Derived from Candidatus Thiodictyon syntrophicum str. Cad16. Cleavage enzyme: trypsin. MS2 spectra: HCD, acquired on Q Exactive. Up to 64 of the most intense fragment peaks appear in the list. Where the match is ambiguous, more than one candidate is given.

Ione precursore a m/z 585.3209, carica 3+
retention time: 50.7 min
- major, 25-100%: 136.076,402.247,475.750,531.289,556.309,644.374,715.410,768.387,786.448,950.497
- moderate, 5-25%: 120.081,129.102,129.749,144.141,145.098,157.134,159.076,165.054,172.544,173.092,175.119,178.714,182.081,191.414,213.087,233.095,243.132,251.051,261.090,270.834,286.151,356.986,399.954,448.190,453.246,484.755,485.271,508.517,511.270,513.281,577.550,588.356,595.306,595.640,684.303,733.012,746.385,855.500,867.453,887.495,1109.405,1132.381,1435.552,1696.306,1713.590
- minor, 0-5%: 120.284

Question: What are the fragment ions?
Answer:
| m/z | ion |
|---|---|
| 644.374 | y5 |
| 768.387 | b7 |
| 715.410 | y6 |
| 531.289 | y4 |
| 786.448 | y7 |
| 402.247 | y3 |
| 556.309 | b5 |
| 950.497 | b9-H2O |
| 475.750 | b9-H2O^2+ |
| 867.453 | b8 |
| 286.151 | y2-NH3 |
| 484.755 | b9^2+ |
| 887.495 | y8 |
| 213.087 | int(PD) |
| 175.119 | y1 |
| 511.270 | b10-H2O^2+ |
| 513.281 | y4-H2O |
| 485.271 | b4 |
| 243.132 | int(IE) |
| 145.098 | int(TA-CO) |
| 173.092 | int(TA) |

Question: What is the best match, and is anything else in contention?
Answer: KLQDAPDVTAAIEVQR - high, 99%

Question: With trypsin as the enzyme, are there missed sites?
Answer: Total missed: 1 (after K1).

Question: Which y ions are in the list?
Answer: y1, y3, y4, y5, y6, y7 and y8.

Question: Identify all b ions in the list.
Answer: b4, b5, b7, b8 and b9.

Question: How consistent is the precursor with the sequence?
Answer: The calculated m/z equals 585.3196; accordingly, the error equals +2.2 ppm.